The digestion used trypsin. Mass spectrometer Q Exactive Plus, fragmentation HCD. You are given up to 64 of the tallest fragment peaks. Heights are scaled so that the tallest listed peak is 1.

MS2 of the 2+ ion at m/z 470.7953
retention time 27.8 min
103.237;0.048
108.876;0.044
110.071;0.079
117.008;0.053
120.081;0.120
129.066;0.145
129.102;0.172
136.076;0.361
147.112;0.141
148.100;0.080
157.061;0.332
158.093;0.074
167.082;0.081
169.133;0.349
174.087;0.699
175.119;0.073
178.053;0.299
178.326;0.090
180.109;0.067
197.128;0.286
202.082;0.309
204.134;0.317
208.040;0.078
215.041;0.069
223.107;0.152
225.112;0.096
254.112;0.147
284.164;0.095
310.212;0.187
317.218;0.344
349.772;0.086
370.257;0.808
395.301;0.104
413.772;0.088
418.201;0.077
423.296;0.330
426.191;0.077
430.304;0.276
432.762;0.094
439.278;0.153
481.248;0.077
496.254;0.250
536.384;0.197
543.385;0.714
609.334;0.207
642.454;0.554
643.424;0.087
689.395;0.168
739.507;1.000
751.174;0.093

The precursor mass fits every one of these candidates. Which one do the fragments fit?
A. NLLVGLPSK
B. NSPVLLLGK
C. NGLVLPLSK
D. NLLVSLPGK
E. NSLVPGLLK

(B)

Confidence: confident, 99%
Fragment matches: 129.10 (y1-18); 147.11 (y1); 169.13 (int(PV-28)); 174.09 (a2); 197.13 (int(PV)); 202.08 (b2); 204.13 (y2); 310.21 (int(PVL)); 317.22 (y3); 370.26 (y7^2); 413.77 (y8^2); 423.30 (int(PVLL)); 430.30 (y4); 536.38 (int(PVLLL)); 543.39 (y5); 642.45 (y6); 739.51 (y7)